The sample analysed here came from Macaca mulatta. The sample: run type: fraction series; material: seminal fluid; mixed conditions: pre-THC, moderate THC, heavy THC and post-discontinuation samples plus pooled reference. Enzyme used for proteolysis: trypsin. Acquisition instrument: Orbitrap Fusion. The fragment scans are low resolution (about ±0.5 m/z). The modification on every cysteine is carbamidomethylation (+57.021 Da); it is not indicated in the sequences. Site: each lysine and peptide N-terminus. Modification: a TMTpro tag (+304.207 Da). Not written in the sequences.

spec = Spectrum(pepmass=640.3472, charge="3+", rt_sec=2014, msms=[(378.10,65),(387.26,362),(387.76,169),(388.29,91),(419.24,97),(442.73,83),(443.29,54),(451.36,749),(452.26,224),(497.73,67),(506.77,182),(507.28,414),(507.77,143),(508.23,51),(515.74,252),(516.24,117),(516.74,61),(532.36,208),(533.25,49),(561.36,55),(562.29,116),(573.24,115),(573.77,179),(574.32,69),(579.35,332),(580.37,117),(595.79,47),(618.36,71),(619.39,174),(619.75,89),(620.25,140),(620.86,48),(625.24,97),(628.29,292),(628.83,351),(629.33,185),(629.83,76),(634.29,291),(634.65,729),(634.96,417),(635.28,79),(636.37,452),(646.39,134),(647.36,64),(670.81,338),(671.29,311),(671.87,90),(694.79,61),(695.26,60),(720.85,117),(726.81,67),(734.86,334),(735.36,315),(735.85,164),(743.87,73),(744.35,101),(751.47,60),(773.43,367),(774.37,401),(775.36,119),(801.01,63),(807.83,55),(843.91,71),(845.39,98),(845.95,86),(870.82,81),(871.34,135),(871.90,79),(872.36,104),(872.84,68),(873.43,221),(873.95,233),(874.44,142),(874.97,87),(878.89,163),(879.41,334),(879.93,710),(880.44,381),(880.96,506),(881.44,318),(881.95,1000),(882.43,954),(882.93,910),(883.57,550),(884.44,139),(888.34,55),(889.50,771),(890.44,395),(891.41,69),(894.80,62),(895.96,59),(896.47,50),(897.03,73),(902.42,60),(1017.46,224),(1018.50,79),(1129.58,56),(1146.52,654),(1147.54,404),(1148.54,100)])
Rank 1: NLNQDQEHGQK
How sure: 99%
Modifications: only the fixed ones; Chemical formula: C68[13C]14H133N21[15N]4O27; Theoretical neutral mass: 1918.0154 Da; Precursor mass error: +2.3 ppm; Intensity explained: 40%; Bond coverage: 10 of 10; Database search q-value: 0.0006; Observed mass: 1918.020 Da; Order taken from the database: none
Peak assignments:
889.50  b5
451.36  y1
634.65  parent-H2O³⁺
1146.52  b7
636.37  y3
1147.54  b7 iso1
774.37  b4
890.44  b5 iso1
773.43  y4
387.26  y4²⁺
670.81  b9²⁺
734.86  b10²⁺
579.35  y2
628.29  y8-H2O²⁺ or b3-H2O
515.74  y6²⁺
452.26  y1 iso1
1017.46  b6
532.36  b2
619.39  y3-NH3
646.39  b3
775.36  b4 iso1
580.37  y2 iso1
562.29  y2-NH3
573.24  y7²⁺
419.24  b1
1018.50  b6 iso1
647.36  b3 iso1
902.42  y5
561.36  y2-H2O
533.25  b2 iso1